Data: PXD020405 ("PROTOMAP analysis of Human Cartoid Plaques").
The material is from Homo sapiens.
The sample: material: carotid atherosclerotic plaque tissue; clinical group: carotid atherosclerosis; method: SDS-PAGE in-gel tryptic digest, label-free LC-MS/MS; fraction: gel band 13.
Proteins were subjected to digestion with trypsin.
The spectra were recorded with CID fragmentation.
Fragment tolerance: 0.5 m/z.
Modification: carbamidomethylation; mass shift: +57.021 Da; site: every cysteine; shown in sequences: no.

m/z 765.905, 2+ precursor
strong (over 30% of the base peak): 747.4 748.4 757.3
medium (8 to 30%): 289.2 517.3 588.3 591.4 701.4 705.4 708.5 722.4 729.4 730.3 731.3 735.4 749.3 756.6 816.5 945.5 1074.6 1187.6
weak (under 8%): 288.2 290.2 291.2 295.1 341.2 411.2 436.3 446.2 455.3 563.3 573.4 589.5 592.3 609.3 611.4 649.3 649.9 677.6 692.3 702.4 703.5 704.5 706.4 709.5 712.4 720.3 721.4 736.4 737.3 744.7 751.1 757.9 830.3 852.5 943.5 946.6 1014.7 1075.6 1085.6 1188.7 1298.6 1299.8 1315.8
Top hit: SKQLEEDIAAK[Acetyl]EK
Match confidence: 80%
Not ruled out: SKQLEEDIAAKEK[Acetyl] [10%]
Species: Homo sapiens | Neutral mass: 1529.795 Da
Interpreted peaks under the best match:
y3: 446.2
y4: 517.3
y5: 588.3
y6: 701.4
y7: 816.5
y8: 945.5
y9: 1074.6
y10: 1187.6
y11: 1315.8
y12++: 722.4
b7: 830.3
b8: 943.5
b10: 1085.6
y11-NH3: 1298.6
precursor-H2O++: 757.3
y5 isotope: 589.5
y6 isotope: 702.4
y8 isotope: 946.6
y9 isotope: 1075.6
y10 isotope: 1188.7
y11-NH3 isotope: 1299.8